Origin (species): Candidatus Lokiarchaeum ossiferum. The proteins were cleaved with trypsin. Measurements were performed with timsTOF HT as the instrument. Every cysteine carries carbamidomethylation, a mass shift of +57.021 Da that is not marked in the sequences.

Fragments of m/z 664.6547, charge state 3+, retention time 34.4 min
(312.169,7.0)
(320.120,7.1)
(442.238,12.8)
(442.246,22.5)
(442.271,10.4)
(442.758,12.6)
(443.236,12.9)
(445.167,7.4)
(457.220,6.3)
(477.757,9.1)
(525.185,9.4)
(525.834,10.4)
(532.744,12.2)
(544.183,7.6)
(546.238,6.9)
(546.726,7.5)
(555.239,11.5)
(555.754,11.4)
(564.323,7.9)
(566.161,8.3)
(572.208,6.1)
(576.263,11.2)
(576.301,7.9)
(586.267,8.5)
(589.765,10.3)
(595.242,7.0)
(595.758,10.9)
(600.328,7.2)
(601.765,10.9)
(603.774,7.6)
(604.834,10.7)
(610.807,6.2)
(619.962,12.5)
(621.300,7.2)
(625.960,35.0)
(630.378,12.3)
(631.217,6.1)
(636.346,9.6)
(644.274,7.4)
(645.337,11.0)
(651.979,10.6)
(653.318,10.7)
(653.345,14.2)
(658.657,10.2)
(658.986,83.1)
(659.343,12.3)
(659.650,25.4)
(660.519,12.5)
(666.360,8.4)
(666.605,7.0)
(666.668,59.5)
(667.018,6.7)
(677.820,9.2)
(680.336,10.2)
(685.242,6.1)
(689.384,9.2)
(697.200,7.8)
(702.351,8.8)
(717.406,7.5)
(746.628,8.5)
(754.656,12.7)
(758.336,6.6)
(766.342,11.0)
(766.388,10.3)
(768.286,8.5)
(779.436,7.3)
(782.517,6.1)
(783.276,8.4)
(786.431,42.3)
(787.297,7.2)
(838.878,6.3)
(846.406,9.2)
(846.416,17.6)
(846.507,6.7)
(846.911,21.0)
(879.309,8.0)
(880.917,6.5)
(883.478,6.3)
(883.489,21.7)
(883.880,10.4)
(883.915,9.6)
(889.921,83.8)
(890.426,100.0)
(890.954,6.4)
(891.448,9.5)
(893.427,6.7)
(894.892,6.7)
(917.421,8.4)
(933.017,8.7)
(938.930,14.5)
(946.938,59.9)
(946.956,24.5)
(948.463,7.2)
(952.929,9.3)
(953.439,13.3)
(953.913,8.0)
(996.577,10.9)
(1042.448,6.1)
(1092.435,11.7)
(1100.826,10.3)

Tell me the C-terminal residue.
Lysine, i.e. K.

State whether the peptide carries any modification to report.
Nope.

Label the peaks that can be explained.
442.246  y8^2+
546.238  b10-H2O^2+
546.726  b10-NH3^2+
555.239  b10^2+
572.208  b5-H2O
576.301  y5
595.242  b11-NH3^2+
603.774  b11^2+
604.834  y11^2+
658.657  p-H2O^3+
658.986  p-NH3^3+
689.384  y6
766.342  b14^2+
766.388  y14^2+
786.431  y7
846.406  y15^2+
880.917  y16-H2O^2+
883.489  y8
889.921  y16^2+
890.426  y16^2+ 13C
946.938  y17^2+
996.577  y9
1092.435  b10-NH3

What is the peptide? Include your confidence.
VNSCEGHPDLPPIDSQVK
Confidence: 0.99

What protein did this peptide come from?
Ferredoxin--NADP reductase (NEF87_004805, A0ABY6HYA4), residues 93 to 110.

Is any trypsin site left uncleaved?
No site was missed.

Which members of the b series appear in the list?
b10, b11 and b14.